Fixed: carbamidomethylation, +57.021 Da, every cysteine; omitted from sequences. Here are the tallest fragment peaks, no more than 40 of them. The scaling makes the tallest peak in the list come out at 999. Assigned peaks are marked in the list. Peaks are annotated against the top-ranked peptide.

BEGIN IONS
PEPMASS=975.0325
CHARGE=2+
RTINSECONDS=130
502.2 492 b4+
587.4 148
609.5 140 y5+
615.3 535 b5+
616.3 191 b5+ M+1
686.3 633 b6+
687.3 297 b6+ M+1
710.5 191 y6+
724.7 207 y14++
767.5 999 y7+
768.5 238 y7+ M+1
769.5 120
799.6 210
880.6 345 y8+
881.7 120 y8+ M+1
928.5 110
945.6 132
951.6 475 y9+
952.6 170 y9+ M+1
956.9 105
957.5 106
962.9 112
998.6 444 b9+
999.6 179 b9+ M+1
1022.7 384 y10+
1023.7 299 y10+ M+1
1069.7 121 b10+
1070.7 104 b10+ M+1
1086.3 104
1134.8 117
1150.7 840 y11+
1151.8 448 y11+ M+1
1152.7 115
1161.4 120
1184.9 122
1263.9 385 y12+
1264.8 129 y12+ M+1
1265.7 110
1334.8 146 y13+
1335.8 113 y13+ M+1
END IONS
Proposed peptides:
1. [Gln->pyro-Glu]-QQFDIAIQAAIGTHIIAR | high
Modified residues: cyclisation to pyroglutamate on the N-terminus | Chemical formula: C88H141N25O25 | Calculated mass: 1948.0530 Da | Precursor error: -1.3 ppm | Backbone bonds with an ion: 10 of 17 | Order taken from the database: Q1-D4, H14-R18

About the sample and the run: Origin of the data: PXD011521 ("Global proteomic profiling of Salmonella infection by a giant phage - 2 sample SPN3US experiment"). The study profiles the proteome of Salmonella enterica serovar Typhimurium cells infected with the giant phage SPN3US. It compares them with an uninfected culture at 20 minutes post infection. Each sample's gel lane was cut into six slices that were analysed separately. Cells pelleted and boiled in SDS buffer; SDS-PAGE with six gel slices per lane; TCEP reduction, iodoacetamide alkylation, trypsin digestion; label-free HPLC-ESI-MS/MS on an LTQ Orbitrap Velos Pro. Digestion was done with trypsin. The spectra were recorded on LTQ Orbitrap Velos. Fragment masses are of low resolution, good to about 0.5 m/z.